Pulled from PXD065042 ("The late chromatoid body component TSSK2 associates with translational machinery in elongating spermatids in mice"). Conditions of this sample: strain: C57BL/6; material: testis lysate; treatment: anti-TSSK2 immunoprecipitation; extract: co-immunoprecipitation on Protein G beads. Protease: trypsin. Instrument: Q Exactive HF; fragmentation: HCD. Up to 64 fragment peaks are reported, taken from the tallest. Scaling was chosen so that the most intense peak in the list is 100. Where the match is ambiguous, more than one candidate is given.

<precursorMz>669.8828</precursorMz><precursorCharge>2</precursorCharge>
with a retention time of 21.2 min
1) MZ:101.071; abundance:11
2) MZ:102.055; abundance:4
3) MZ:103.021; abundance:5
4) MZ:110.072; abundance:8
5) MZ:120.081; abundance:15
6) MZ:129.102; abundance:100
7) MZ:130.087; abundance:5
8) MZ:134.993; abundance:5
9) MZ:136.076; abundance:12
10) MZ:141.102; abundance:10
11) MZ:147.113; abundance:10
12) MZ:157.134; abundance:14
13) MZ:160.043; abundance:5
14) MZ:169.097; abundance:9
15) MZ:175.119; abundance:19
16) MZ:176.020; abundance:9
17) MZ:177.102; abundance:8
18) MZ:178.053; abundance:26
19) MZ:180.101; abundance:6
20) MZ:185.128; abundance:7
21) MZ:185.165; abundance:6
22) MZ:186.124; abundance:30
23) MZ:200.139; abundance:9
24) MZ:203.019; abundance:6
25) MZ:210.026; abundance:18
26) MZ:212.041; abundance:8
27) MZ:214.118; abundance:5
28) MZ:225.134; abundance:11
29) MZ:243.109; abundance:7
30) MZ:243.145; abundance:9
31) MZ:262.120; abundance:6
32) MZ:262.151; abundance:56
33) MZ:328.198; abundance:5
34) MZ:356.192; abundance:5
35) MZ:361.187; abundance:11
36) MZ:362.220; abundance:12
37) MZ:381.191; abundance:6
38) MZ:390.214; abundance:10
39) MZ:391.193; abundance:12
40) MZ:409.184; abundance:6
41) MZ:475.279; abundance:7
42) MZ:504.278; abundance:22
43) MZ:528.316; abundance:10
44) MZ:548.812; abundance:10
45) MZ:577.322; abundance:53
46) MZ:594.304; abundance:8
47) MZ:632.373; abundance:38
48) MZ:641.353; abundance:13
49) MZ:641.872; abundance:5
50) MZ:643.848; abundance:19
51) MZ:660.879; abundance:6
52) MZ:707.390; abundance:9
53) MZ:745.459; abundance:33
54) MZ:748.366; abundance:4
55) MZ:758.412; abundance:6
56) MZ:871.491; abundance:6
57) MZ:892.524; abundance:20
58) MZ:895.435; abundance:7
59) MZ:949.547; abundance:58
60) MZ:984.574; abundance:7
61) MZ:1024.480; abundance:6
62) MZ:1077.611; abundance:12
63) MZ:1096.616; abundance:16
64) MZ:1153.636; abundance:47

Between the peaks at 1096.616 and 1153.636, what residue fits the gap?
The separation is 57.020, consistent with glycine (G) at residue mass 57.021.

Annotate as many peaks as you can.
175.12 y1+; 262.15 y2+; 391.19 y3+; 504.28 y4+; 632.37 y5+; 745.46 y6+; 892.52 y7+; 949.55 y8+; 475.28 y8++; 1096.62 y9+; 548.81 y9++; 1153.64 y10+; 577.32 y10++; 186.12 b2+; 243.15 b3+; 390.21 b4+; 594.30 b6+; 707.39 b7+; 1077.61 b10+; 169.10 b2-NH3+; 225.13 b3-H2O+; 362.22 a4+; 660.88 p-H2O++; 262.12 GFG internal; 409.18 GFGF internal; 102.06 imm. E; 120.08 imm. F

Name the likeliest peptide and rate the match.
1) GKGFGFIKLESR | confident, 99%

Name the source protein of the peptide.
Splicing factor, proline- and glutamine-rich (Sfpq, Q8VIJ6), residues 323 to 334.

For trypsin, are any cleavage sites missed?
No cut occurred after K2 and K8, so the count is 2.

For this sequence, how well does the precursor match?
m/z calculated: 669.8801. Resulting error: +4.1 ppm.